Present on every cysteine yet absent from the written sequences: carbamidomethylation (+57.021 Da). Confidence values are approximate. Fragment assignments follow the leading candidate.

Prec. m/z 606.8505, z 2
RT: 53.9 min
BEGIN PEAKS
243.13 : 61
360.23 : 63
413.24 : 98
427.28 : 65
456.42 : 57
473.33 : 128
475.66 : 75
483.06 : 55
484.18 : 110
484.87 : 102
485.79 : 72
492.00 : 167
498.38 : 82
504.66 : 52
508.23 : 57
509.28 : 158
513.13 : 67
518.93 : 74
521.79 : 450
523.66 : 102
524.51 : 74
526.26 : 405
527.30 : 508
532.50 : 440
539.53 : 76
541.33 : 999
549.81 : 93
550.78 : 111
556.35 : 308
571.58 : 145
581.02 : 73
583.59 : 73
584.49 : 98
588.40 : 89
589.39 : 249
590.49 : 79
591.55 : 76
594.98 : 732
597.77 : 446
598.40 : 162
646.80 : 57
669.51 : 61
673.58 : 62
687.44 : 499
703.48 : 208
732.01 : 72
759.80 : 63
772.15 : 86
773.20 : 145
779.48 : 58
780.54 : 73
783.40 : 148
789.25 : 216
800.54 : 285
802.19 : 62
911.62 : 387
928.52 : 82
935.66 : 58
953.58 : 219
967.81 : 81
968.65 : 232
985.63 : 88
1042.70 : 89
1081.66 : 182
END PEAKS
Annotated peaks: 413.24 [b_4], 484.87 [b_9(2+)], 498.38 [a_5], 508.23 [b_5-18], 509.28 [b_5-17], 521.79 [y_9(2+)], 526.26 [b_5], 571.58 [y_10(2+)], 597.77 [prec-18(2+)], 669.51 [y_6-18], 687.44 [y_6], 783.40 [b_7], 800.54 [y_7], 911.62 [b_8], 928.52 [y_8], 968.65 [b_9], 1042.70 [y_9], 1081.66 [b_10]
Best hit: AVNQLKEQGLI (secure)
Calculated mass: 1211.6874 Da
Explained intensity: 36%
Bonds covered: 9 of 10
Taxon: Staphylococcus aureus
Neutral mass: 1211.686 Da
Residues the ladder does not order: K6-E7

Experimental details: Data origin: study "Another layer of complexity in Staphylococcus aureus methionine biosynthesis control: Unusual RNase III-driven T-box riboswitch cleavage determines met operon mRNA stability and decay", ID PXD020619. The biological material was derived from Staphylococcus aureus subsp. aureus str. Newman. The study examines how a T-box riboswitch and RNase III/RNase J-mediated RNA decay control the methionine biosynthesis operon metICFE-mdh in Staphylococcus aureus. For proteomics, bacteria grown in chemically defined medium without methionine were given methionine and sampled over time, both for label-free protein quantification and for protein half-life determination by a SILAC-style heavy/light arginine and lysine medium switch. The sample: strain: Newman; material: cells; medium: chemically defined medium without methionine; treatment: methionine addition after methionine deprivation; dose: 10 mM methionine; time: 240 min after methionine addition; method: Orbitrap Elite, label-free. Proteins were digested with trypsin. Fragmentation mode: CID. MS2 resolution: low (0.5 m/z tolerance).